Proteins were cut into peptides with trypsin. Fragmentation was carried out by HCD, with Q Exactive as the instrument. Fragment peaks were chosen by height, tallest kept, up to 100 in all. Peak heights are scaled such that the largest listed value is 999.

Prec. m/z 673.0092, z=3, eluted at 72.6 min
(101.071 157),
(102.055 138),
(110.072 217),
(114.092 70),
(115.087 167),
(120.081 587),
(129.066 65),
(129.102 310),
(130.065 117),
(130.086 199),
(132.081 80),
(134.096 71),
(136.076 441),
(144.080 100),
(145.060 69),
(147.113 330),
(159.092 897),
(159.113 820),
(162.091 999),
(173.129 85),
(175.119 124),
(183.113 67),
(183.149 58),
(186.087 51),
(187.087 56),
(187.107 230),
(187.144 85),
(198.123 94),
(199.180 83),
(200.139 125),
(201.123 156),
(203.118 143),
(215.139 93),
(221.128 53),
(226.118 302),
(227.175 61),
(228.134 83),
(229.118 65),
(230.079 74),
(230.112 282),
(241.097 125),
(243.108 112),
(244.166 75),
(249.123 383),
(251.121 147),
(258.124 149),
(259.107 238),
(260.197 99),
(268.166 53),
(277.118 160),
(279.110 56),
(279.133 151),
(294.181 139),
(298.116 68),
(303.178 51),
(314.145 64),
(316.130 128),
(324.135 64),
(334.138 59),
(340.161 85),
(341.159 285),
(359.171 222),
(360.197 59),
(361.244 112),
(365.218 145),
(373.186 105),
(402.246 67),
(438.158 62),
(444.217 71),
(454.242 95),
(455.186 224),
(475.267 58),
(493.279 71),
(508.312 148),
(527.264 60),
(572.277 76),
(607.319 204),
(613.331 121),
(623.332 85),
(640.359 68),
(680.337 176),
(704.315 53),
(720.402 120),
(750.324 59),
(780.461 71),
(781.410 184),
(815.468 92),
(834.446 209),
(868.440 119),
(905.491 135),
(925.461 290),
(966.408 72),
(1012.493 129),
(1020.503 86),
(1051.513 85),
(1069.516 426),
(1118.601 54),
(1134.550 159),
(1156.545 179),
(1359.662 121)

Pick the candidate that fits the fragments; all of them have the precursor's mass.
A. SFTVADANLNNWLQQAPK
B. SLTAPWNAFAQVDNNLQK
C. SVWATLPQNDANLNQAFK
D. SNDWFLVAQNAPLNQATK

SVWATLPQNDANLNQAFK, listed as C.

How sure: near certain, 99%
Interpreted peaks: 147.113 y1, 294.181 y2, 365.218 y3, 183.113 y3²⁺, 493.279 y4, 607.319 y5, 720.402 y6, 834.446 y7, 905.491 y8, 1020.503 y9, 1134.550 y10, 1359.662 y12, 680.337 y12²⁺, 187.107 b2, 373.186 b3, 129.102 y1-H2O, 130.086 y1-NH3, 475.267 y4-H2O, 527.264 b5-H2O, 159.113 a2, 314.145 int NQA, 340.161 int PQN, 341.159 int WAT-H2O, 359.171 int WAT, 455.186 int PQND, 101.071 immonium Q, 120.081 immonium F, 159.092 immonium W